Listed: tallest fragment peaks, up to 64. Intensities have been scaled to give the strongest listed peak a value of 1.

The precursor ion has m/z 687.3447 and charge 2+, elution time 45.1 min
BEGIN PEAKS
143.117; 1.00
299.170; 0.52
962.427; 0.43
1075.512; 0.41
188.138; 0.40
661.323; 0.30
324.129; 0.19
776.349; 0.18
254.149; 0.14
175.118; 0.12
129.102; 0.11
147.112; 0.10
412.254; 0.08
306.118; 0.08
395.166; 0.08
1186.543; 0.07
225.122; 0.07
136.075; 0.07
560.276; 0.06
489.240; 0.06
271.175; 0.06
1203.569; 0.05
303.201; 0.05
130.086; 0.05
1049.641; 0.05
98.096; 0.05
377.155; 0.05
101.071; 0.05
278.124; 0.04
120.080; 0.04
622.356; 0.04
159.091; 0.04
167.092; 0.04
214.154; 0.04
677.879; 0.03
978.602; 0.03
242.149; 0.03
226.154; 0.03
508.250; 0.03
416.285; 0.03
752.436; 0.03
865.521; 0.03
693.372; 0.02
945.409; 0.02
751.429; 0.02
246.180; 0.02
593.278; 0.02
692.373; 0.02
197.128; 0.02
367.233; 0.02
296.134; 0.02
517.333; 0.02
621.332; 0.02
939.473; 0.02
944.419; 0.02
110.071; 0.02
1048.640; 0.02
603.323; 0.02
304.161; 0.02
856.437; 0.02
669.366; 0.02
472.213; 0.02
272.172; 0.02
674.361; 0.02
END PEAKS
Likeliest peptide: (cam)-LQIWDTAGQER - leaning or (cam)-LQLWDTAGQER - doubtful
I/L variants: identical fragment masses.
Neutral mass: 1372.675 Da
Interpreted peaks for the leading candidate: 143.117: a1+, 299.170: b2+, 962.427: y8+, 1075.512: y9+, 661.323: y6+, 776.349: y7+, 175.118: y1+, 412.254: b3+, 1186.543: y10-NH3+, 560.276: y5+, 489.240: y4+, 271.175: a2+, 1203.569: y10+, 101.071: immonium Q, 159.091: immonium W, 214.154: QI-CO internal, 242.149: QI internal, 945.409: y8-NH3+, 593.278: y10-H2O++, 944.419: y8-H2O+, 304.161: y2+, 472.213: y4-NH3+

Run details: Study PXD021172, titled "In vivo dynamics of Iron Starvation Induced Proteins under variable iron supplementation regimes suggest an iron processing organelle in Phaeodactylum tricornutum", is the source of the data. The sample derives from Phaeodactylum tricornutum. Experimental condition: material: cells. Cleavage enzyme: trypsin. The instrument in this experiment was Q Exactive Plus.